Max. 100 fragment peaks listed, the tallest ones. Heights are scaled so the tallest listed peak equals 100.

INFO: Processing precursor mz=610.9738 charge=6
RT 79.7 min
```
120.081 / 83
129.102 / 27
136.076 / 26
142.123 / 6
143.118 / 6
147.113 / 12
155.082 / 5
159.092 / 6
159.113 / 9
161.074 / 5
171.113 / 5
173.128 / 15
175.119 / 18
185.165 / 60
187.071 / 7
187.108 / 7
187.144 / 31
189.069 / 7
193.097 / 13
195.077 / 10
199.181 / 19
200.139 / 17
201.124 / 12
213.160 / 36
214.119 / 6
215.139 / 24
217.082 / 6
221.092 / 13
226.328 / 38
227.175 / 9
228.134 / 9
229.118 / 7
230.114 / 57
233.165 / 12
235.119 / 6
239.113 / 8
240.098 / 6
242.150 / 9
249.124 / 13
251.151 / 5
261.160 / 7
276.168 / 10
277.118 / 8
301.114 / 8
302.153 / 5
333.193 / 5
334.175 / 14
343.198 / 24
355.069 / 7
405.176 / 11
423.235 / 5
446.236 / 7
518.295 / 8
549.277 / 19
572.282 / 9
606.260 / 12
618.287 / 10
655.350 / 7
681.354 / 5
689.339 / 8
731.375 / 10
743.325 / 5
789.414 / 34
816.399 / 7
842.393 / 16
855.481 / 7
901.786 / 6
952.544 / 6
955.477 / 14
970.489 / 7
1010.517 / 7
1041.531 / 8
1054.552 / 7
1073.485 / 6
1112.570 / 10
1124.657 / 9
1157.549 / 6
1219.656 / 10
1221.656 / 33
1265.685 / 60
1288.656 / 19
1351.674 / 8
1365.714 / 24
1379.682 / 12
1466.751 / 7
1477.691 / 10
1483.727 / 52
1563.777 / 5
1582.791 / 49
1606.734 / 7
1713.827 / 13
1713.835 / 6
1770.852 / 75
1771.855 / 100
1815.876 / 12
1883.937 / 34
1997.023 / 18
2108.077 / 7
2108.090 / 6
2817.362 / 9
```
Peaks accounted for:
ion	m/z
F immonium	120.081
y11	1288.656
y1	175.119
y7	842.393
y8	955.477
a2	249.124
y15	1815.876
b3	405.176
b5	618.287
b6	731.375
y24	2817.362
y23²⁺	1351.674
b2	277.118
y9	1054.552
y4	446.236
b10-H2O	1157.549
y6	743.325
y17³⁺	681.354
y13	1563.777
Interpretation: FEQVNLLDSEAVHHLIHDFQPHVIVHC[Carbamidomethyl]AAER, confident
Modified residues: carbamidomethylation on C27; Elemental formula: C163H246N48O47S; Error: -1.8 ppm; Share of listed intensity explained: 17%; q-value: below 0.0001; Residues the ladder does not order: F1-E2, V4-N5, S9-H14, H17-D18, F19-Q20, P21-H22, H26-C27, A28-E30

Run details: The sample comes from Rattus norvegicus. Conditions of this sample: strain: Brown Norway; material: visual cortex; treatment: orchiectomy. The digesting enzyme was trypsin. Instrument for these spectra: Orbitrap Exploris 480.